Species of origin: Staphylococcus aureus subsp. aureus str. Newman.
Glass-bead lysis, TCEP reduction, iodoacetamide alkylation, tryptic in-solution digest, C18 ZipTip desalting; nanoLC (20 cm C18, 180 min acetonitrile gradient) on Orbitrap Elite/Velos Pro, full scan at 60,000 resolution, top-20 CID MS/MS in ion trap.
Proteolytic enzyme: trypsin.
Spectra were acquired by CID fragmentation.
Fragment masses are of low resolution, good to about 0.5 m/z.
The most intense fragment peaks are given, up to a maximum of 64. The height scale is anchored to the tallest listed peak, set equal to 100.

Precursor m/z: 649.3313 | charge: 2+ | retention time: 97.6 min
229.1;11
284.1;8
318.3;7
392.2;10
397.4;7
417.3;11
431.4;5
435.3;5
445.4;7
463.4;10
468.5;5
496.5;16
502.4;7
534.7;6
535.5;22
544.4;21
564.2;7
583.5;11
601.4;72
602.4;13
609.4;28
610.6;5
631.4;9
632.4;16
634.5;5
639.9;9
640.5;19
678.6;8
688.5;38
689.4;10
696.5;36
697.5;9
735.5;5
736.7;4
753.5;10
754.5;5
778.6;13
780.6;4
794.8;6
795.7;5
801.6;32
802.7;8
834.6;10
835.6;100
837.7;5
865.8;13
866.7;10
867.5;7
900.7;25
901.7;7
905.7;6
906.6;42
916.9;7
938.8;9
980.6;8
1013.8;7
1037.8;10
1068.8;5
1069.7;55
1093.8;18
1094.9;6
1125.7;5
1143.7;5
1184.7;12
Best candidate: IDYAGEFALYK(+8.01) [99%]
Chemical formula: C56[13C]6H88N10[15N]2O18
Intensity explained: 39%
Organism: Staphylococcus aureus
Ions assigned: 318.3: y2, 431.4: y3, 778.6: y6, 835.6: y7, 906.6: y8, 1069.7: y9, 535.5: y9^2, 1184.7: y10, 392.2: b3, 463.4: b4, 867.5: b8, 980.6: b9, 1143.7: b10, 632.4: y5-17, 445.4: b4-18, 1125.7: b10-18, 435.3: a4, 631.4: b6-18 or y5-18, 640.5: prec-18^2